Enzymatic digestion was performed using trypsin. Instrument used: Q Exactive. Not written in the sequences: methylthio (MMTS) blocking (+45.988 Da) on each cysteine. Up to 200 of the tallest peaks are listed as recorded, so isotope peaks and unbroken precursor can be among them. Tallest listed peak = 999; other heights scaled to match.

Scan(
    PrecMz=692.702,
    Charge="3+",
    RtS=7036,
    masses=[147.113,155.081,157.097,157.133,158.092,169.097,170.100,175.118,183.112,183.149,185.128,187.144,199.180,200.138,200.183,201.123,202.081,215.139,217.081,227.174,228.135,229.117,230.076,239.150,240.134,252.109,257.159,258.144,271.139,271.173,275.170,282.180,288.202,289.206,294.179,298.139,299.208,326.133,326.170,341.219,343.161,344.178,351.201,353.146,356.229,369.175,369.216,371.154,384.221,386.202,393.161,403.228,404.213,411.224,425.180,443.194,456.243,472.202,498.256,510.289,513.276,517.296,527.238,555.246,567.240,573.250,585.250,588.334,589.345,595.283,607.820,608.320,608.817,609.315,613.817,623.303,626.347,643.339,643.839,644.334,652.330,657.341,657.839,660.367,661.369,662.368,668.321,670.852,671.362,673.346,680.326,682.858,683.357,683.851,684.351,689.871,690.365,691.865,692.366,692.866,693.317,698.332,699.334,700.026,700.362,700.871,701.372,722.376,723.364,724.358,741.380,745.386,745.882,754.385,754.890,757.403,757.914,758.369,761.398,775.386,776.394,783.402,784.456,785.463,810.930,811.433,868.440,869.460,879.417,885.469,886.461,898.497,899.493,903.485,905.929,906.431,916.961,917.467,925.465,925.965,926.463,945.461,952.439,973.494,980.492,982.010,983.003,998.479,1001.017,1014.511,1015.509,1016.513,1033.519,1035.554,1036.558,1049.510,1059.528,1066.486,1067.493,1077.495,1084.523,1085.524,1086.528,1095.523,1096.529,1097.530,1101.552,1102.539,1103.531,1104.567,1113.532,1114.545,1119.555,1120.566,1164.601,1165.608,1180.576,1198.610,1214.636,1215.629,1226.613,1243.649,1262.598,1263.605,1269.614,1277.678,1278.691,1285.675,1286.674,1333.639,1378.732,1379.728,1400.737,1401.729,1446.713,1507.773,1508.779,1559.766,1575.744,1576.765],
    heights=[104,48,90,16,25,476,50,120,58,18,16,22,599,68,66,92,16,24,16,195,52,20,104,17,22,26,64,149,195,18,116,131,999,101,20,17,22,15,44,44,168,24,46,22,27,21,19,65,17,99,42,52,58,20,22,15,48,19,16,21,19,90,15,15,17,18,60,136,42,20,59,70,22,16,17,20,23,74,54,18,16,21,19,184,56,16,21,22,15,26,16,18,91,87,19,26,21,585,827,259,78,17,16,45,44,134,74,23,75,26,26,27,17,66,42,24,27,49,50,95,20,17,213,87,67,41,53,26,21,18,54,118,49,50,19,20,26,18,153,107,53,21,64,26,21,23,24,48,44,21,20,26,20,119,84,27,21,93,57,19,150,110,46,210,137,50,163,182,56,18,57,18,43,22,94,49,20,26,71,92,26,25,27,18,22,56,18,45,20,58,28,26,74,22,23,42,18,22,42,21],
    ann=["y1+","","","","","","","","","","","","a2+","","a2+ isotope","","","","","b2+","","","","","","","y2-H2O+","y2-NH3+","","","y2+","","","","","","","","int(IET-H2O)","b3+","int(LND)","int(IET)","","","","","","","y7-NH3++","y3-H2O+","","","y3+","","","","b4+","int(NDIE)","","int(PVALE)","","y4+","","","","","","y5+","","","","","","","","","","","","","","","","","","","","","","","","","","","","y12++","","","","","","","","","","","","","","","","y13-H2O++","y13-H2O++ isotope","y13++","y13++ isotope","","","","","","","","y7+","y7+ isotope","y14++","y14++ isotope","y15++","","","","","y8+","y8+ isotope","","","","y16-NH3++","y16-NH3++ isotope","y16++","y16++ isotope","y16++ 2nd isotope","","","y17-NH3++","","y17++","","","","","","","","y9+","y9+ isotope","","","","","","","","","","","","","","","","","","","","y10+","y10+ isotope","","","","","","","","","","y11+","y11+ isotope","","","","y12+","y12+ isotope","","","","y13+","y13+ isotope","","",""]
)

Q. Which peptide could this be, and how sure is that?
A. ILNDIETLEHNPVALEQK
Posterior probability: 0.99

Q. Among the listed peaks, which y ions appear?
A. y1, y2, y3, y4, y5, y7, y8, y9, y10, y11, y12, y13, y14, y15, y16 and y17.